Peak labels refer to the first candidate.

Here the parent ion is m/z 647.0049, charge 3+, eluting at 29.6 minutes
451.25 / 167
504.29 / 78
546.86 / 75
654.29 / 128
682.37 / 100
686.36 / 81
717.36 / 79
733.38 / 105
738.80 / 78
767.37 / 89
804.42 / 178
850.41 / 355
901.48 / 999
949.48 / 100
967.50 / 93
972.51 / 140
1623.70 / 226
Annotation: 451.25: y8++, 504.29: y4, 654.29: b7, 733.38: y6, 767.37: b8, 804.42: y7, 850.41: b9-H2O, 901.48: y8, 949.48: b10-H2O, 972.51: y9
Best hit: GVHTGDSITVAPAQTLTDR, probability 0.90
Elemental formula: C81H135N25O30 | Mass error: +6.3 ppm | Share of listed intensity explained: 76% | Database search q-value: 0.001 | Observed mass: 1937.993 Da | Peptide ends: one end was not made by the enzyme | Order not fixed by the main ion series: G1-S7, T9-V10, Q14-T15, L16-R19

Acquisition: The material is from Arabidopsis thaliana. Protease: trypsin. Instrument for these spectra: Q Exactive.